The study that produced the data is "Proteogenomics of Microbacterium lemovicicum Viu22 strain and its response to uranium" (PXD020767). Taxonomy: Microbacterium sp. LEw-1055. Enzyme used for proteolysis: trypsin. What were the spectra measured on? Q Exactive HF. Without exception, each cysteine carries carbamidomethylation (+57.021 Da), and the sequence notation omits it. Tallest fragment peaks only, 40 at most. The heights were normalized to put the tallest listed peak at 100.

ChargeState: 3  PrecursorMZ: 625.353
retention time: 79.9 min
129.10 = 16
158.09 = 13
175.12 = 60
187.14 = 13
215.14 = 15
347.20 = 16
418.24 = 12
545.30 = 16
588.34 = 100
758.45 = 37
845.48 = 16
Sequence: LTGTSALVTGGASGLGLATAR
ID confidence: fairly high
Could also be: nothing close
Modified residues: none
Theoretical neutral mass: 1873.0269 Da
Cleavages seen: 7 of 20
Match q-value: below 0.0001
Neutral mass: 1873.037 Da
Identified fragments: 158.09 (y1-NH3); 175.12 (y1); 187.14 (a2); 215.14 (b2); 347.20 (y3); 418.24 (y4); 588.34 (y6); 758.45 (y8); 845.48 (y9)